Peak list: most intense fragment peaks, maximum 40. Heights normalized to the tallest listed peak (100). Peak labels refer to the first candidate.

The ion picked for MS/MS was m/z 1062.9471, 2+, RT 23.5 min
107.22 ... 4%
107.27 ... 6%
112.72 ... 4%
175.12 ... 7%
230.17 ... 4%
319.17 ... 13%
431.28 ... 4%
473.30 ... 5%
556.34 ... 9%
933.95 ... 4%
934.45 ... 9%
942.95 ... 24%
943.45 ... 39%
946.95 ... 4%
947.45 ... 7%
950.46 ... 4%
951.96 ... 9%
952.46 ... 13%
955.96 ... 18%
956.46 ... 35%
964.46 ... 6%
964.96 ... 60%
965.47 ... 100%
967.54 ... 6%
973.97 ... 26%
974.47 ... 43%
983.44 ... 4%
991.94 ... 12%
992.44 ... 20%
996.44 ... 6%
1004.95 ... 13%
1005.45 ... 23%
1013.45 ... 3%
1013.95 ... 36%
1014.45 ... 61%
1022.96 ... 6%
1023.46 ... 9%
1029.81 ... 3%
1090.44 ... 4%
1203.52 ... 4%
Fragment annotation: y1 +R 175.12 | y3 +GS 319.17 | y10 1090.44 | y11 +L 1203.52 | b2 +(tmt)-SR 473.30 | b3-H3PO4 556.34 | parent-H3PO4^2 1013.95 | whole tag 230.17 | parent-H3PO4^2 M+1 1014.45
Call: (tmt)-SRT(ph)TS(ph)LSSSYSMEGSR (0.40); (tmt)-SRT(ph)T(ph)SLSSSYSMEGSR (0.15); (tmt)-SRTT(ph)S(ph)LSSSYSMEGSR (0.10); (tmt)-S(ph)RTTS(ph)LSSSYSMEGSR (0.10)
Same sequence; the site is what is uncertain.

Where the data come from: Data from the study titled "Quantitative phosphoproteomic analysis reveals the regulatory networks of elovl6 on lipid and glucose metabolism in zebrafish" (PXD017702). The sample material stems from Danio rerio. Protease: trypsin. Instrument: Q Exactive Plus; fragmentation: HCD.